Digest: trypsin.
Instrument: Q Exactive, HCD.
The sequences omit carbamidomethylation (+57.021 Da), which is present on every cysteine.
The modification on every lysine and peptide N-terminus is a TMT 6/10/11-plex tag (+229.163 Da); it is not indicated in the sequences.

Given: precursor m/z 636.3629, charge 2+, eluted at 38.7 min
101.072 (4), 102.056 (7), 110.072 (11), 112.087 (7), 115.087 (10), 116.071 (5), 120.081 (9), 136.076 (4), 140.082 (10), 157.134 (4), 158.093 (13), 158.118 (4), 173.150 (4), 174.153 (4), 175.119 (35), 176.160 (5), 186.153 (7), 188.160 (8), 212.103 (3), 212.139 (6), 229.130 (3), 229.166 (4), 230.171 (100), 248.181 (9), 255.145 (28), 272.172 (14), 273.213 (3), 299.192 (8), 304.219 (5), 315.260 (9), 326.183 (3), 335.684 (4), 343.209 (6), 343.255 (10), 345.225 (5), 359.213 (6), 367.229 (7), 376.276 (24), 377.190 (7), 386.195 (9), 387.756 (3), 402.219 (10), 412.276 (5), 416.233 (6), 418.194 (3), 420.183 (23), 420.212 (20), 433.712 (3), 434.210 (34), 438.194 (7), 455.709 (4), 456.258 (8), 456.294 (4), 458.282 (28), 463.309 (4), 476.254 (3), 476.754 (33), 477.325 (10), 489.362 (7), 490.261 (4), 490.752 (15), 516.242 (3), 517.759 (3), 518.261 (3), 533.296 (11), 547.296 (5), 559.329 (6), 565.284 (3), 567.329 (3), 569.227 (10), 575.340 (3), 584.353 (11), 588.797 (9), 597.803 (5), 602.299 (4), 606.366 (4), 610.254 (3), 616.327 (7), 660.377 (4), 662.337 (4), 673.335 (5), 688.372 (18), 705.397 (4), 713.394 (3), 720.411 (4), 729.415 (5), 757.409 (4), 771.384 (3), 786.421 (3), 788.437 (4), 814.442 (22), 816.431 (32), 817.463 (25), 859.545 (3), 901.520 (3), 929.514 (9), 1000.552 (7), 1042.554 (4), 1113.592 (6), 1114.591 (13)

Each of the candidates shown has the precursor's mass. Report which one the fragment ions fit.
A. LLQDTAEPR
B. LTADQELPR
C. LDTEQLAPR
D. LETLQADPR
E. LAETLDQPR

C; LDTEQLAPR.

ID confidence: 99%
Peaks accounted for: {"101.072": "imm. Q", "102.056": "imm. E", "112.087": "imm. R-NH3", "158.093": "y1-NH3", "175.119": "y1", "230.171": "intact tag", "255.145": "y2-NH3", "272.172": "y2", "315.260": "a1", "326.183": "y3-NH3", "343.209": "y3", "343.255": "b1", "456.294": "y4", "458.282": "b2", "559.329": "b3", "567.329": "y5-NH3", "584.353": "y5", "660.377": "a4", "688.372": "b4", "713.394": "y6", "788.437": "a5", "814.442": "y7", "816.431": "b5", "901.520": "a6", "929.514": "b6", "1000.552": "b7"}